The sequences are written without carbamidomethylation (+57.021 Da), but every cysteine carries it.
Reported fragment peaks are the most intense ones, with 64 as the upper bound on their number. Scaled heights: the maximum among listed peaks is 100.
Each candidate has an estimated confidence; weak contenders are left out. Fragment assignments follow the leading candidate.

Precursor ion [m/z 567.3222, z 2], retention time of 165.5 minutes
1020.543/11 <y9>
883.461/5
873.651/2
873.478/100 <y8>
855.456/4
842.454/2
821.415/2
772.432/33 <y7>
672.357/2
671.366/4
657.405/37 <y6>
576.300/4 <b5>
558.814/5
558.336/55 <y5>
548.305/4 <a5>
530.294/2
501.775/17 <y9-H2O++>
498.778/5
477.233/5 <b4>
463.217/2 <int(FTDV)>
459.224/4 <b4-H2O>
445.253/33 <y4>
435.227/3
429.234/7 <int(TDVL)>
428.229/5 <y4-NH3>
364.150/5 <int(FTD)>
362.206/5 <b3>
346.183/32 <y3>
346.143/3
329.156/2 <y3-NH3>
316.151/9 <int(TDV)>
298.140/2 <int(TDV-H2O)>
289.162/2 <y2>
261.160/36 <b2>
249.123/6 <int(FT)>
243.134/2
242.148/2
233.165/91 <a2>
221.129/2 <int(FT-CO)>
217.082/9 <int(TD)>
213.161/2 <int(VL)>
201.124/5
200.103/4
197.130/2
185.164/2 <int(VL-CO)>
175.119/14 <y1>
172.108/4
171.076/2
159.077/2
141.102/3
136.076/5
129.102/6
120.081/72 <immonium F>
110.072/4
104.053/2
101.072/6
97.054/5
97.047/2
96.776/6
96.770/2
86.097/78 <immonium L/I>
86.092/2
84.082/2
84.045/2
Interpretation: LFTDVLVGNR, 99%
PTMs: none
Elemental formula: C51H84N14O15
Calculated mass: 1132.6241 Da
Bonds covered: 9 of 9
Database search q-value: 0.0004
Precursor neutral mass: 1132.630 Da
Order not fixed by the main ion series: none

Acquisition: Protein digestion was performed with trypsin. Peptides were fragmented with HCD and the spectra were recorded on Q Exactive.